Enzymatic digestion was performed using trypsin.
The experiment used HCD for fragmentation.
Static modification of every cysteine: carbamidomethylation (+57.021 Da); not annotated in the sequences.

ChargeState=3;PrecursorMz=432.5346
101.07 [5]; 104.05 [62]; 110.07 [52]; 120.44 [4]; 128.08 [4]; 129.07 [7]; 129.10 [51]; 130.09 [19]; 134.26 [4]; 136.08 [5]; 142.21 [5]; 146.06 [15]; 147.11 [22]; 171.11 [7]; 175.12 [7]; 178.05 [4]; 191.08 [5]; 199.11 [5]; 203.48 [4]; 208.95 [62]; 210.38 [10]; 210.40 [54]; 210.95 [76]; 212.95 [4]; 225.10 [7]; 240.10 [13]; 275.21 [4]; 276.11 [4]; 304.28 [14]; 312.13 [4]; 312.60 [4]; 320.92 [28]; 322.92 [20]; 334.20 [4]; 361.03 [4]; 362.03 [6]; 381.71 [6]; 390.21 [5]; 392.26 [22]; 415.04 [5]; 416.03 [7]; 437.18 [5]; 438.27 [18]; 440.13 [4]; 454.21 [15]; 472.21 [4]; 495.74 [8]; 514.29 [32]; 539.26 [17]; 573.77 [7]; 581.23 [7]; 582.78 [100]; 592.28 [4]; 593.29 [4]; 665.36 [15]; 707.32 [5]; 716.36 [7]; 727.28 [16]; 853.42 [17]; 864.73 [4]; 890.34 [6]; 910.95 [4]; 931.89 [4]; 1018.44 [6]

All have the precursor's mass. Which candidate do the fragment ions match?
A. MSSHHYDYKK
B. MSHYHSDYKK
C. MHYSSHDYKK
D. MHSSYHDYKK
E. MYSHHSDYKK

A fits best.

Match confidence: 99%
Fragment ions: imm M (104.05), imm H (110.07), y1-18 (129.10), y1-17 (130.09), imm Y (136.08), y1 (147.11), a2 (191.08), y2 (275.21), internal SSH (312.13), y3 (438.27), y7^2 (495.74), y8^2 (539.26), y9-18^2 (573.77), y9^2 (582.78), y5 (716.36), y6 (853.42)